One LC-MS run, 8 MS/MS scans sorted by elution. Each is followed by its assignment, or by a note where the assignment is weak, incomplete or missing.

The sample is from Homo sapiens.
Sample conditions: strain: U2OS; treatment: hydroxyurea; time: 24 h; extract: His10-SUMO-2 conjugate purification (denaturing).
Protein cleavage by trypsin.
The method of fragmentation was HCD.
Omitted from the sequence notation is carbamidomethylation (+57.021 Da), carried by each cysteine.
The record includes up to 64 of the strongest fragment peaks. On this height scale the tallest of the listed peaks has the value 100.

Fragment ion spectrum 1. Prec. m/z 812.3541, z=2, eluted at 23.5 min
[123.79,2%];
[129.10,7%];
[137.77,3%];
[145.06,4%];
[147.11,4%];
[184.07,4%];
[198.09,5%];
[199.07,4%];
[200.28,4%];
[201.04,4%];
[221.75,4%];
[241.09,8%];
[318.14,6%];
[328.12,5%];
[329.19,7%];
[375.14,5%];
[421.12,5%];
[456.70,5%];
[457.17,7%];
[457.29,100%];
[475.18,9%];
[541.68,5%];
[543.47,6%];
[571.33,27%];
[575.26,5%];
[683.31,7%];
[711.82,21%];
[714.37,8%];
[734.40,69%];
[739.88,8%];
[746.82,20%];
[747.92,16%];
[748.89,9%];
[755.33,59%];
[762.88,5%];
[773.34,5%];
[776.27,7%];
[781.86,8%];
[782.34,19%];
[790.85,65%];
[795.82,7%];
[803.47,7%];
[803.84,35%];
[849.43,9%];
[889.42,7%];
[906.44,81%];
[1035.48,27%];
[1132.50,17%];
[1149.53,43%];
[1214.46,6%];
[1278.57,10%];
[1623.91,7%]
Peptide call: [Carbamyl]-ASGSENEGDYNPGRK
Posterior probability: 99%
Peaks accounted for: y1-H2O at 129.10 | internal-SG at 145.06 | y1 at 147.11 | b2-H2O at 184.07 | b3-H2O at 241.09 | b4-H2O at 328.12 | b5-H2O at 457.17 | y4 at 457.29 | b5 at 475.18 | y5 at 571.33 | y10 2+ at 575.26 | y12 2+ at 683.31 | y13 2+ at 711.82 | y6 at 734.40 | y14-NH3 2+ at 746.82 | y14 2+ at 755.33 | parent-NH3 2+ at 803.84 | y7 at 849.43 | y8-NH3 at 889.42 | y8 at 906.44 | y9 at 1035.48 | y10-NH3 at 1132.50 | y10 at 1149.53 | y11 at 1278.57

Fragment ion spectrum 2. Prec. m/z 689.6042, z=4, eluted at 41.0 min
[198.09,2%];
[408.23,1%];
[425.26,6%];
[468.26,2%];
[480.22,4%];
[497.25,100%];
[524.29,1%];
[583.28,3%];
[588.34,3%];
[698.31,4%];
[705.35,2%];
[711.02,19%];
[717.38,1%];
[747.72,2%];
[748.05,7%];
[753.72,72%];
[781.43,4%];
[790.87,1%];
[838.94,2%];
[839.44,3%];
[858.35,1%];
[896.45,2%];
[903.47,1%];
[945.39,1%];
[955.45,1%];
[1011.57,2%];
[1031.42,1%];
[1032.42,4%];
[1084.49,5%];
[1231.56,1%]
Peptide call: RGAPDPRVDDDSLGEFPVTNSRARK
Posterior probability: 60%
Alternative assignments: something else [40%]
Peaks accounted for: internal-DPRV at 468.26 | b5-NH3 at 480.22 | b5 at 497.25 | internal-PRVDD at 583.28 | y10 2+ at 588.34 | internal-PRVDDD at 698.31 | y20 3+ at 753.72 | y14 2+ at 781.43 | b15 2+ at 790.87 | y15 2+ at 838.94 | y15 2+ 13C at 839.44 | y16 2+ at 896.45 | y9-NH3 at 1011.57

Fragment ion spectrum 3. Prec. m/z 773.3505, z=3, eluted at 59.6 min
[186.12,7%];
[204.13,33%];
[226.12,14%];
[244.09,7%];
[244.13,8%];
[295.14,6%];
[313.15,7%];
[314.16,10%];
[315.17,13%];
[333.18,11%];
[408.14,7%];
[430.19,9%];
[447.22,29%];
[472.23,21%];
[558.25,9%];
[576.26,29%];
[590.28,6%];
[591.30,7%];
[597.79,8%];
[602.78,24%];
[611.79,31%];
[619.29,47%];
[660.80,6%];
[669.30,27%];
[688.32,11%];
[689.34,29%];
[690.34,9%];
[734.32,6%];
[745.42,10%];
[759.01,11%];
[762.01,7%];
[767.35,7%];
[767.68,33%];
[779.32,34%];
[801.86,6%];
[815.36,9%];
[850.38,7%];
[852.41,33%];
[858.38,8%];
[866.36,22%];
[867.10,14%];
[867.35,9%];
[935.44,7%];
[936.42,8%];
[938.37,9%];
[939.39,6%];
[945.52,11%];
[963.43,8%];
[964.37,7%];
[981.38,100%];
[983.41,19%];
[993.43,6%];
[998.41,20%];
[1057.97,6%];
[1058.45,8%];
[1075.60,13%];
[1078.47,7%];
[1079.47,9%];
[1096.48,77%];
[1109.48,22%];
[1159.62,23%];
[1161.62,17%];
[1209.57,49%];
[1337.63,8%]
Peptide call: [Carbamyl]-NRSAFCSDKLDEYLENEGK
Posterior probability: 99%
Peaks accounted for: y2-H2O at 186.12 | y2 at 204.13 | internal-EN at 244.09 | internal-DK at 244.13 | b2 at 314.16 | y3-H2O at 315.17 | y3 at 333.18 | internal-DEY at 408.14 | y4-NH3 at 430.19 | y4 at 447.22 | b4 at 472.23 | y5-H2O at 558.25 | y5 at 576.26 | a5 at 591.30 | b10-H2O 2+ at 602.78 | b10 2+ at 611.79 | b5 at 619.29 | b11 2+ at 669.30 | y6 at 689.34 | parent-H2O 3+ at 767.35 | parent-NH3 3+ at 767.68 | b6 at 779.32 | b13 2+ at 815.36 | y14 2+ at 850.38 | y7 at 852.41 | b7 at 866.36 | b15 2+ at 936.42 | b8 at 981.38 | b16 2+ at 993.43 | b17 2+ at 1057.97 | y9-H2O at 1078.47 | y9-H2O 13C at 1079.47 | y9 at 1096.48 | b9 at 1109.48 | y10 at 1209.57

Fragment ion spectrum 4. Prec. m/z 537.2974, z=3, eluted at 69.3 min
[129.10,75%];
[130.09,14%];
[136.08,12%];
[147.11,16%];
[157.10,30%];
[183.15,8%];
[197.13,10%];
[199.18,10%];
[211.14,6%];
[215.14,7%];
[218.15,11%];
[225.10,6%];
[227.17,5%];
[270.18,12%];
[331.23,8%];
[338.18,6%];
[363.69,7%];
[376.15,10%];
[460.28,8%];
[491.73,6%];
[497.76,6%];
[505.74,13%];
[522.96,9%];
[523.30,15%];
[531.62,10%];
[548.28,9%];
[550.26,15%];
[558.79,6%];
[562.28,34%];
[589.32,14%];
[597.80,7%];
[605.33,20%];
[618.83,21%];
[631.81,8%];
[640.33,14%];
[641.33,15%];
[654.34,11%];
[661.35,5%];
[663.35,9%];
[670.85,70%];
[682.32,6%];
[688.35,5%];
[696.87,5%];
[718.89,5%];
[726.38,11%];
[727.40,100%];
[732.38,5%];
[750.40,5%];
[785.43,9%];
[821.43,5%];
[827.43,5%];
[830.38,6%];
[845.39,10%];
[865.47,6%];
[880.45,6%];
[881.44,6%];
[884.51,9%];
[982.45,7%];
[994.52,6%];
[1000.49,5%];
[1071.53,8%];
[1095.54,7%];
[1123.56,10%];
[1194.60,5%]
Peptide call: [Carbamyl]-ILMVREVHEELAK
Posterior probability: 99%
Peaks accounted for: a1 at 129.10 | y1-NH3 at 130.09 | y1 at 147.11 | b1 at 157.10 | y2 at 218.15 | b2 at 270.18 | y3 at 331.23 | y6 2+ at 363.69 | y4 at 460.28 | parent-NH3 3+ at 531.62 | y5 at 589.32 | y10 2+ at 605.33 | b10-NH3 2+ at 631.81 | b10 2+ at 640.33 | y11 2+ at 670.85 | b11-NH3 2+ at 688.35 | b11 2+ at 696.87 | y6 at 726.38 | y12 2+ at 727.40 | b6 at 785.43 | b7 at 884.51

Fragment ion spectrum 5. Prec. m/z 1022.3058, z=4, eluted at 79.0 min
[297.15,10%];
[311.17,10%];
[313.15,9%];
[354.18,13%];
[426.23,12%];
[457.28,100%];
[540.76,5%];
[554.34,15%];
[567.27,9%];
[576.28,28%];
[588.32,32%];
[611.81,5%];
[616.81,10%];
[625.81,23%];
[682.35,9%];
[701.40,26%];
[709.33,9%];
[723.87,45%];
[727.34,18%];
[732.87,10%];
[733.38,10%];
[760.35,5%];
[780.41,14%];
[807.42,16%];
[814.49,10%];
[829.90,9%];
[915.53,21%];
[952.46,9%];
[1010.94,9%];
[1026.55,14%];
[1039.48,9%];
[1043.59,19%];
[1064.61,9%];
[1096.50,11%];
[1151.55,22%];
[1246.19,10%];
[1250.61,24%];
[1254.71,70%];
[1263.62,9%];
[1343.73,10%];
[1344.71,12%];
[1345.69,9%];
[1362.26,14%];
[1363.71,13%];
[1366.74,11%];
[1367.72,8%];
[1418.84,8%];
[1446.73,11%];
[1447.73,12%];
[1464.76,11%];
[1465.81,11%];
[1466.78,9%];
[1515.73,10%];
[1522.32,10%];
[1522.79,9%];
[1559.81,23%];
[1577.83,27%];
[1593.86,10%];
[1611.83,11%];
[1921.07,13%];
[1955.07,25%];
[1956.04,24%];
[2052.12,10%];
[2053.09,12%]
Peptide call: IHSSQSSPQQAVLTIPSQLKPLSVN[Deamidated]TSGGVQTILMPVNK
Posterior probability: 70%
Alternative assignments: IHSSQSSPQQAVLTIPSQLKPLSVNTSGGVQTILMPVNK via the M+1 peak [10%]; IHSSQSSPQQAVLTIPSQ[Deamidated]LKPLSVNTSGGVQTILMPVNK [10%]
Peaks accounted for (best match): internal-PVN at 311.17 | internal-SPQ at 313.15 | internal-PQQ at 354.18 | internal-IPSQ at 426.23 | y4 at 457.28 | b10 2+ at 540.76 | b11-H2O 2+ at 567.27 | b11 2+ at 576.28 | y5 at 588.32 | b12-H2O 2+ at 616.81 | b12 2+ at 625.81 | b13 2+ at 682.35 | y6 at 701.40 | b7-H2O at 709.33 | b14-H2O 2+ at 723.87 | b7 at 727.34 | b14 2+ at 732.87 | b14 2+ 13C at 733.38 | y15 2+ at 780.41 | y7 at 814.49 | y8 at 915.53 | b9 at 952.46 | y9-NH3 at 1026.55 | y9 at 1043.59 | b11 at 1151.55 | y24-H2O 2+ at 1246.19 | b12 at 1250.61 | y13 at 1343.73 | b13-H2O at 1345.69 | y26 2+ at 1362.26 | b13 at 1363.71 | b14-H2O at 1446.73 | b14-NH3 at 1447.73 | b14 at 1464.76 | b30 2+ at 1522.32 | y15 at 1559.81 | b15 at 1577.83 | y19 at 1956.04

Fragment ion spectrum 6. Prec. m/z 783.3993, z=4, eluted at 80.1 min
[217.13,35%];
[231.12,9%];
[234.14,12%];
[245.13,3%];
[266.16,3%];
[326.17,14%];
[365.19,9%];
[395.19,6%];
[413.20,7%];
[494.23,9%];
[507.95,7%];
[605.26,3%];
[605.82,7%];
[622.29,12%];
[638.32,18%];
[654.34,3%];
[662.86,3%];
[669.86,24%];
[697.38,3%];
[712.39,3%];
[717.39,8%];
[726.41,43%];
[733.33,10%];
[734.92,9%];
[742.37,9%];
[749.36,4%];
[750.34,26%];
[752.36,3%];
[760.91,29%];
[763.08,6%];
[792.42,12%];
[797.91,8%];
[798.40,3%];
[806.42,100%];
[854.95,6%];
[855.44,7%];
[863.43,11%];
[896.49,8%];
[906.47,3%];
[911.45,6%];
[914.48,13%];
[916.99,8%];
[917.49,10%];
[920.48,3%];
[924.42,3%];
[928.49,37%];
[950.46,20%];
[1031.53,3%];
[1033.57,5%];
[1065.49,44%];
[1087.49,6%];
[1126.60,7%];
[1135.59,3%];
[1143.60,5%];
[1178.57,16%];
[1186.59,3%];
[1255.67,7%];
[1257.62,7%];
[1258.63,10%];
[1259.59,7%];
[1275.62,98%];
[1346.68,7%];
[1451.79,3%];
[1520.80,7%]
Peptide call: KHDFAIIRVEELCPFPLDSLQQEMSK
Posterior probability: 99%
Peaks accounted for: internal-PF-CO at 217.13 | y2 at 234.14 | internal-PF at 245.13 | b2 at 266.16 | internal-PLD at 326.17 | y3 at 365.19 | internal-PLDS at 413.20 | y4 at 494.23 | y5-NH3 at 605.26 | y5 at 622.29 | y11 2+ at 638.32 | internal-PLDSLQ at 654.34 | b11 2+ at 669.86 | b12-H2O 2+ at 717.39 | b12 2+ at 726.41 | y6-NH3 at 733.33 | y6 at 750.34 | b13-NH3 2+ at 797.91 | b13 2+ at 806.42 | b14 2+ at 854.95 | b14 2+ 13C at 855.44 | y7 at 863.43 | b15 2+ at 928.49 | y8 at 950.46 | y9 at 1065.49 | y10 at 1178.57 | y11-H2O at 1257.62 | y11-H2O 13C at 1258.63 | y11 at 1275.62 | b12 at 1451.79

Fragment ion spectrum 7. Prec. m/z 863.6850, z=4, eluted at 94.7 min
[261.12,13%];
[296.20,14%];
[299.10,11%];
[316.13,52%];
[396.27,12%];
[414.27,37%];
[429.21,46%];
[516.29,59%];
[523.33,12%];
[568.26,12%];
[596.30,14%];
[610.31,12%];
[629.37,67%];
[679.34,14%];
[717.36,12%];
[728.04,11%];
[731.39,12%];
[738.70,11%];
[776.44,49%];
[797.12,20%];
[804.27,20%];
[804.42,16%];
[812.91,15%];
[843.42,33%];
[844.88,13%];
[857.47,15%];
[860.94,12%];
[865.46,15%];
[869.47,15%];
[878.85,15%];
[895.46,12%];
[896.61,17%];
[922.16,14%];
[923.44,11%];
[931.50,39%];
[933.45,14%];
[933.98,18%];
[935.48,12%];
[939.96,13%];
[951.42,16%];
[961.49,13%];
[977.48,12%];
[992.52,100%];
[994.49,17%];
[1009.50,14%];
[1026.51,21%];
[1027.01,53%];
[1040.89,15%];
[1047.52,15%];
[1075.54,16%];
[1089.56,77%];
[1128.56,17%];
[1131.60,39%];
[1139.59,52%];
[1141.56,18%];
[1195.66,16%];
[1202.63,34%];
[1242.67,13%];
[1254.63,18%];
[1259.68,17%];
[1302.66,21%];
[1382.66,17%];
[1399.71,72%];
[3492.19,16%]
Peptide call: WELLQQVDTSTRTHNLEPYFESFINNLR via the M+1 peak
Posterior probability: 90%
Peaks accounted for: internal-PY at 261.12 | b2 at 316.13 | b3 at 429.21 | y4 at 516.29 | y5 at 629.37 | y17 3+ at 717.36 | y6 at 776.44 | y13-NH3 2+ at 812.91 | y8 at 992.52 | b17 2+ at 1026.51 | b17 2+ 13C at 1027.01 | y17 2+ at 1075.54 | y9 at 1139.59 | y10 at 1302.66 | y11-NH3 at 1382.66 | y11 at 1399.71

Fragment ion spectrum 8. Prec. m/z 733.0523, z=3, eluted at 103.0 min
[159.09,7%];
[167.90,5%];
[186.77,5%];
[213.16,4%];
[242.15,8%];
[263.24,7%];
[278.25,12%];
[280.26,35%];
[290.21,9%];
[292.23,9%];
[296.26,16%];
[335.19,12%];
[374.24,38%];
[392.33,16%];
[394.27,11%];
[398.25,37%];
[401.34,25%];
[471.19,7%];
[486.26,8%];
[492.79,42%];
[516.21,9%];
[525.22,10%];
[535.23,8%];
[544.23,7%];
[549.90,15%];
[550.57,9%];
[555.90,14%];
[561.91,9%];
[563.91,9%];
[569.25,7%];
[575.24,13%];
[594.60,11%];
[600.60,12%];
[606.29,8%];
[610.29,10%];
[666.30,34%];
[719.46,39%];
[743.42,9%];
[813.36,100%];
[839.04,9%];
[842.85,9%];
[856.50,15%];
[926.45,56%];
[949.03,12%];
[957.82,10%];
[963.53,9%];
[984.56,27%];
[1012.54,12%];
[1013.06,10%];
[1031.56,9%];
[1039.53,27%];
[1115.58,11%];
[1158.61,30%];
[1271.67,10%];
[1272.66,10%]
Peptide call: [Carbamyl]-MPAFLRSALQILFSEDSTK
Posterior probability: 90%
Peaks accounted for: y3-H2O 2+ at 159.09 | y3 at 335.19 | internal-ILF at 374.24 | y6 at 666.30 | y7 at 813.36 | y8 at 926.45 | y17 2+ at 963.53 | b9-H2O at 1012.54 | y9 at 1039.53 | b10 at 1158.61